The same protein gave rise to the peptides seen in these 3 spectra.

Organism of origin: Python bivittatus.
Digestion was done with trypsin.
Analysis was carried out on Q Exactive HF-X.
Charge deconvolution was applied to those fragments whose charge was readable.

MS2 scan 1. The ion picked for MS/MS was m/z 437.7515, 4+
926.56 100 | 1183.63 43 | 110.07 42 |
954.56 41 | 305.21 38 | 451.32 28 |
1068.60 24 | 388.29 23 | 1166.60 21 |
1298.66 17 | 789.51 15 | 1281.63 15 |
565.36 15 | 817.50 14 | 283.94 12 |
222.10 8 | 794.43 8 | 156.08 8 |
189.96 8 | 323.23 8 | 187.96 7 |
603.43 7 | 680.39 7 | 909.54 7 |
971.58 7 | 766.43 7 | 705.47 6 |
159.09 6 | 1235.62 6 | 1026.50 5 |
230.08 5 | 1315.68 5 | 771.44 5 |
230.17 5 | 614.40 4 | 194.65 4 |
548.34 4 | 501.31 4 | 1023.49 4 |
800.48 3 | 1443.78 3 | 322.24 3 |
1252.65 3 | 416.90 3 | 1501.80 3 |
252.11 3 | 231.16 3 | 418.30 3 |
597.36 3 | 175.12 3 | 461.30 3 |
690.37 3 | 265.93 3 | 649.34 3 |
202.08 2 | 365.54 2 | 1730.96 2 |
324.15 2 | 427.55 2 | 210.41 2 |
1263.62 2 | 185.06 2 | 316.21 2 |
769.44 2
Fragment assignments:
- y1 +K[TMTpro], 451.32
- y2 +N, 565.36
- y3 +D, 680.39
- y4 +N, 794.43
- b1 2+ +[TMTpro]-R, 231.16
- b3 2+ +GI, 316.21
- b4 +W, 817.50
- b5 +H, 954.56
- b6 +N, 1068.60
- b7 +D, 1183.63
- b8 2+ +N, 649.34
- y2-NH3, 548.34
- b2-NH3, 501.31
- b3-NH3, 614.40
- b4-NH3, 800.48
- b7-NH3, 1166.60
- a3, 603.43
- a4, 789.51
- a5, 926.56
- int ND-CO, 202.08
- int ND, 230.08
- int HN, 252.11
- int WH, 324.15
- immonium H, 110.07
- immonium W, 159.09
- whole tag, 305.21
Putative IDs: {"[TMTpro]-RGIWHNDNK[TMTpro]": "99%"}

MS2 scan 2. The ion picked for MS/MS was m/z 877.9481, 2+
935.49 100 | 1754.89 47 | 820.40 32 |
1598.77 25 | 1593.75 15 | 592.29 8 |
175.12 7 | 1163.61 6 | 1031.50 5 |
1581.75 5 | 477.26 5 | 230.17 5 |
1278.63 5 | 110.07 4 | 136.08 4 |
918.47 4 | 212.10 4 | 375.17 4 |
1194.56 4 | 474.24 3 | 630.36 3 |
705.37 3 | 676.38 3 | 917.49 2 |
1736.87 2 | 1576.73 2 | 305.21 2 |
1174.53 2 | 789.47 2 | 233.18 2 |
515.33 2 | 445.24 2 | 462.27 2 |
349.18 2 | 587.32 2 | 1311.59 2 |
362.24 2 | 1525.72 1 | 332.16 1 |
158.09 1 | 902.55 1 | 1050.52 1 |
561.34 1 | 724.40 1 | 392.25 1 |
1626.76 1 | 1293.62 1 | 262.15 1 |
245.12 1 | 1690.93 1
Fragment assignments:
- y1 +R, 175.12
- y2 +S, 262.15
- y3 +S, 349.18
- y4 +L, 462.27
- y5 +V, 561.34
- y6 +Y, 724.40
- y8 +PN, 935.49
- y9 +D, 1050.52
- y10 +L, 1163.61
- y11 +D, 1278.63
- b1 +[TMTpro]-G, 362.24
- b2 +D, 477.26
- b3 +D, 592.29
- b4 +L, 705.37
- b5 +D, 820.40
- b7 +PN, 1031.50
- b8 +Y, 1194.56
- b9 +V, 1293.62
- y1-NH3, 158.09
- y2-NH3, 245.12
- y3-NH3, 332.16
- y4-NH3, 445.24
- y8-H2O, 917.49
- y8-NH3, 918.47
- precursor, 1754.89
- int PN, 212.10
- int PNY, 375.17
- int PNYV, 474.24
- int PNYVL, 587.32
- immonium Y, 136.08
- whole tag, 305.21
Putative IDs: {"[TMTpro]-GDDLDPNYVLSSR": "99%"}

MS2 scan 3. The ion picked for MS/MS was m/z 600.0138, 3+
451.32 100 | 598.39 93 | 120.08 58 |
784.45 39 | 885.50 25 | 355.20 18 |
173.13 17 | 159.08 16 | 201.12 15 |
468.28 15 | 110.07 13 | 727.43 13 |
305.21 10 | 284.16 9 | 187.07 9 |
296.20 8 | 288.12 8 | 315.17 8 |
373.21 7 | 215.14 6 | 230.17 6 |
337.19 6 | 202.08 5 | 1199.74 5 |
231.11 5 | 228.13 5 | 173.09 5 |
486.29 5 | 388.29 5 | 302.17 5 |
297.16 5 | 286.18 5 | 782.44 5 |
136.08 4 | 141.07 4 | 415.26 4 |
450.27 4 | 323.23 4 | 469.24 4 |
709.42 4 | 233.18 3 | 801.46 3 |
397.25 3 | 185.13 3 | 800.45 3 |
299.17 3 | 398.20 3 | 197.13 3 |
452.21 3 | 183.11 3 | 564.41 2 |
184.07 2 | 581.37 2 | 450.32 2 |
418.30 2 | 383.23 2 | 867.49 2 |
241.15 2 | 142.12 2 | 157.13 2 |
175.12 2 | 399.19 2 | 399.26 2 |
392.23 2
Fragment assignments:
- y1 +K[TMTpro], 451.32
- y2 +F, 598.39
- y3 +E, 727.43
- y4 +G, 784.45
- y5 +T, 885.50
- b2 +LS, 201.12
- b4 +IT, 415.26
- b5 +A, 486.29
- b8 +LNS, 800.45
- y3-H2O, 709.42
- y5-H2O, 867.49
- b2-H2O, 183.11
- b3-H2O, 296.20
- b4-H2O, 397.25
- b5-H2O, 468.28
- b6-H2O, 581.37
- b8-H2O, 782.44
- a2, 173.13
- int TG-H2O, 141.07
- int AL-CO, 157.13
- int TG, 159.08
- int TA, 173.09
- int NS-H2O, 184.07
- int AL, 185.13
- int GE, 187.07
- int IT-H2O, 197.13
- int NS, 202.08
- int IT, 215.14
- int LN, 228.13
- int SIT-H2O, 284.16
- int ITA, 286.18
- int TGE, 288.12
- int LNS-H2O, 297.16
- int ALN, 299.17
- int SIT, 302.17
- int LNS, 315.17
- int SITA, 373.21
- int ITAL, 399.26
- immonium F, 120.08
- whole tag, 305.21
- b8 isotope, 801.46
Putative IDs: {"LSITALNSLTGEFK[TMTpro]": "99%"}

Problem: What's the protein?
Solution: Creatine kinase M-type (CKM, A0A9F2QYM1).

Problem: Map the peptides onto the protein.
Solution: GDDLDPNYVLSSR (118-130), LSITALNSLTGEFK (157-170), RGIWHNDNK (215-223).

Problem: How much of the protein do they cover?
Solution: 36 of 381 residues covered (9%).